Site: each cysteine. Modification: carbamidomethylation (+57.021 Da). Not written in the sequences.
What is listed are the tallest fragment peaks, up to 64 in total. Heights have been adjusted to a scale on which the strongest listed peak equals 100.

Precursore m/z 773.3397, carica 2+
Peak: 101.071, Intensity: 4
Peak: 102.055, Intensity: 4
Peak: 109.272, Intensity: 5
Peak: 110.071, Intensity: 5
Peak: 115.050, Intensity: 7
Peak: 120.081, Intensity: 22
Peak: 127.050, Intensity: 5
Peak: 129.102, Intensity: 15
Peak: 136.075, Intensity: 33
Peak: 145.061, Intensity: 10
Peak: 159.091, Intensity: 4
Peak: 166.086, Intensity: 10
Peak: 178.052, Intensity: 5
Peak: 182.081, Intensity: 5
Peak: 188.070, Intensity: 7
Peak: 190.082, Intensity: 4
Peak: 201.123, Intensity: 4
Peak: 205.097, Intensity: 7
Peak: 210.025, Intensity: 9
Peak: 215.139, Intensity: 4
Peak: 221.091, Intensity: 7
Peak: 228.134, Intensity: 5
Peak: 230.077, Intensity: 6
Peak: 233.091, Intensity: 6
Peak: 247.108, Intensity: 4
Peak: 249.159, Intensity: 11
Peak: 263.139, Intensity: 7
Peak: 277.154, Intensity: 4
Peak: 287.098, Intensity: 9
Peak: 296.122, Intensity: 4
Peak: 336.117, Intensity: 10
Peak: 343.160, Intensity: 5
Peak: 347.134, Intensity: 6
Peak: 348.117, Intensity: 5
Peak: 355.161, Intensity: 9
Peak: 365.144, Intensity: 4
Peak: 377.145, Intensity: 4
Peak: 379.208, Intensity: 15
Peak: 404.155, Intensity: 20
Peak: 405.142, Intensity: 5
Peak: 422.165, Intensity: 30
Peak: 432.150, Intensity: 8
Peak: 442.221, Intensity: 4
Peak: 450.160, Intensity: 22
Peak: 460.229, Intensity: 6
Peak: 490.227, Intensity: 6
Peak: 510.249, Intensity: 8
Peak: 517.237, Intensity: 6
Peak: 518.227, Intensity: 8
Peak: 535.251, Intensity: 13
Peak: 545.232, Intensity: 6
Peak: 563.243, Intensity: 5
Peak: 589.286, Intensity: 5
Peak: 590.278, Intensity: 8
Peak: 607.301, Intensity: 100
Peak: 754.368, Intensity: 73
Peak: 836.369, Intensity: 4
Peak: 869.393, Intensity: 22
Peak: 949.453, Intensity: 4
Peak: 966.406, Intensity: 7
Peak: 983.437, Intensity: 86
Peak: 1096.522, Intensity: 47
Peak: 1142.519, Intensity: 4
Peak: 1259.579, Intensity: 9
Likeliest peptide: GGN(deam)GYINDFPMGRF - near certain, 98%
Neutral mass: 1544.665 Da
Marked peaks: 115.05 b2, 120.08 imm. F, 136.08 imm. Y, 166.09 y1, 221.09 internal-GY, 228.13 internal-IN, 230.08 b3, 249.16 internal-YI-CO, 277.15 internal-YI, 287.10 b4, 336.12 internal-N(deam)GY, 343.16 internal-IND, 377.15 internal-NDF, 379.21 y3, 422.17 a5, 432.15 b5-H2O, 442.22 internal-PMGR, 450.16 b5, 490.23 internal-INDF, 510.25 y4, 535.25 a6, 545.23 b6-H2O, 563.24 b6, 590.28 y5-NH3, 607.30 y5, 754.37 y6, 869.39 y7, 966.41 y8-NH3, 983.44 y8, 1096.52 y9, 1259.58 y10

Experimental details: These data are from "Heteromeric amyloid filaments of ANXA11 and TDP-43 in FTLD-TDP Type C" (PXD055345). The sample is from Homo sapiens. Recorded for this sample: material: prefrontal cortex, sarkosyl-insoluble filament extract; clinical group: FTLD-TDP type C; extract: sarkosyl-insoluble, chymotrypsin digest; fraction: 1. The proteins underwent chymotrypsin digestion. Acquisition: HCD on Q Exactive Plus.